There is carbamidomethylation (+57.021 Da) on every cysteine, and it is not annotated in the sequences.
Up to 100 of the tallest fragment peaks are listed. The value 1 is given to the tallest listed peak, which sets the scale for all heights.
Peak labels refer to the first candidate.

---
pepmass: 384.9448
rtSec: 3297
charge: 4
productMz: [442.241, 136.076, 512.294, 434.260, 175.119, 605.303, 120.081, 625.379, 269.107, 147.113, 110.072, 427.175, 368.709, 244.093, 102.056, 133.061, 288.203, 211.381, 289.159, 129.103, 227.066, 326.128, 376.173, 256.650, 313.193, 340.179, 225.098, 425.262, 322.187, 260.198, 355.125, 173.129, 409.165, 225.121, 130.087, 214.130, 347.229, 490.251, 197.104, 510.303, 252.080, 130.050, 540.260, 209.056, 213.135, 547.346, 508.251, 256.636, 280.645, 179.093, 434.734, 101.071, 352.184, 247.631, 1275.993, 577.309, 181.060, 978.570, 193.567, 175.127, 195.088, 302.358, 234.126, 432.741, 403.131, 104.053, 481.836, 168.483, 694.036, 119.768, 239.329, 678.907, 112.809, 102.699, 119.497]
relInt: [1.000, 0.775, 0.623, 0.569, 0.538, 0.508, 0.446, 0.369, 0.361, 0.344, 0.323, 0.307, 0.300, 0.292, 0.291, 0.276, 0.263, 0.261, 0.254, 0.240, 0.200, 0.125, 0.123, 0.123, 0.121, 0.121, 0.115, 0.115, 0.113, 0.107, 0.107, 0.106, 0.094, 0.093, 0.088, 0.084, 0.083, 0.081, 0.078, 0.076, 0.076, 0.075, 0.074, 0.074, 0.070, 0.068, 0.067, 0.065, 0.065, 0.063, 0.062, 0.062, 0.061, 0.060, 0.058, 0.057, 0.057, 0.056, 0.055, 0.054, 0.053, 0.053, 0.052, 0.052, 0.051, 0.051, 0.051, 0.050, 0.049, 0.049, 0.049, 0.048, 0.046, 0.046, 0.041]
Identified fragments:
175.12 y1 +R
288.20 y2 +L
425.26 y3 +H
213.14 y3^2+
512.29 y4 +S
256.65 y4^2+
625.38 y5 +L
313.19 y5^2+
434.73 y7^2+ +DQ
352.18 y12^4+
269.11 b2 +MH
326.13 b3 +G
427.18 b4 +T
540.26 b5 +L
368.71 y6-17^2+
490.25 y8-18^2+
409.17 b4-18
101.07 Imm-Q
102.06 Imm-E
104.05 Imm-M
110.07 Imm-H
Proposed peptides: {"MHGTLEDQLSHLR": "almost certain"}
Bond coverage: 11 of 12 | Protein match: Alpha-actinin-1 (ACTN1, P12814) | Peptide ends: one end was not made by the enzyme | Order not shown by the fragments: D7-Q8

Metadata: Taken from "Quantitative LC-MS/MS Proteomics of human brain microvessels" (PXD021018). The sample derives from Homo sapiens. Brain microvessel protein solubilised with sodium deoxycholate, FASP digestion with Lys-C and trypsin, C18 desalting; 180 min reversed-phase gradient on UltiMate 3000 nanoLC coupled to Q Exactive HF, positive mode data-dependent acquisition. Recorded for this sample: material: brain microvessels; extract: tryptic peptides (FASP). Digestion was done with trypsin. Which instrument and fragmentation? Q Exactive HF and HCD.